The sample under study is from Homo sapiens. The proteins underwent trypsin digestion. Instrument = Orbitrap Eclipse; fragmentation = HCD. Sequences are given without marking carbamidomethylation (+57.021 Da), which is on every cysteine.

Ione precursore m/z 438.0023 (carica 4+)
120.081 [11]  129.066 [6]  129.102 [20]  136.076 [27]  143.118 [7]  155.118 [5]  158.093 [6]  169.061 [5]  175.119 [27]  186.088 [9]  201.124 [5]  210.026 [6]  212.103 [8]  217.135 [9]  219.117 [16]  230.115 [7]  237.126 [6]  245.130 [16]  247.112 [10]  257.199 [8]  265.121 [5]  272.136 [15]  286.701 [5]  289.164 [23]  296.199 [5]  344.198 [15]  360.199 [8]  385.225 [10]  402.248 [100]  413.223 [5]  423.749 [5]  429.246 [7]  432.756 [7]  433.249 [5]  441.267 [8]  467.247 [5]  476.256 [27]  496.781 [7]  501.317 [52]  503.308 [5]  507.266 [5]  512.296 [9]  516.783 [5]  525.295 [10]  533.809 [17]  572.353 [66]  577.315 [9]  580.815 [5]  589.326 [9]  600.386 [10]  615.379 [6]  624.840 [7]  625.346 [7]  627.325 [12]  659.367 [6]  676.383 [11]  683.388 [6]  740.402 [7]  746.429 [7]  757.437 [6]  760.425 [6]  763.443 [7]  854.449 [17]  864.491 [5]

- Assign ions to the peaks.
  175.119 is y1, 289.164 is y2, 402.248 is y3, 572.353 is y5, 757.437 is y7, 257.199 is b2, 129.102 is b2++, 501.317 is b4, 600.386 is b5, 763.443 is b6, 864.491 is b7, 432.756 is b7++, 496.781 is b8++, 525.295 is b9++, 589.326 is b10++, 624.840 is b11++, 158.093 is y1-NH3, 272.136 is y2-NH3, 385.225 is y3-NH3, 683.388 is y6-NH3, 740.402 is y7-NH3, 746.429 is b6-NH3, 423.749 is b7-H2O++, 516.783 is b9-NH3++, 580.815 is b10-NH3++, 186.088 is int QG, 212.103 is int TQ-H2O, 217.135 is int PF-CO, 230.115 is int TQ, 237.126 is int YT-CO, 245.130 is int PF, 265.121 is int YT, 344.198 is int PFV, 120.081 is imm F, 136.076 is imm Y, 625.346 is b11++ M+1

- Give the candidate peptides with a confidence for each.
  KKPFVYTQGQAVLNR
Certainty: firm

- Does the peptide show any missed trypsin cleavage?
  Yes, 1; the enzyme did not cut after K1.

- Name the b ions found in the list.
  b2, b4, b5, b6, b7, b8, b9, b10 and b11.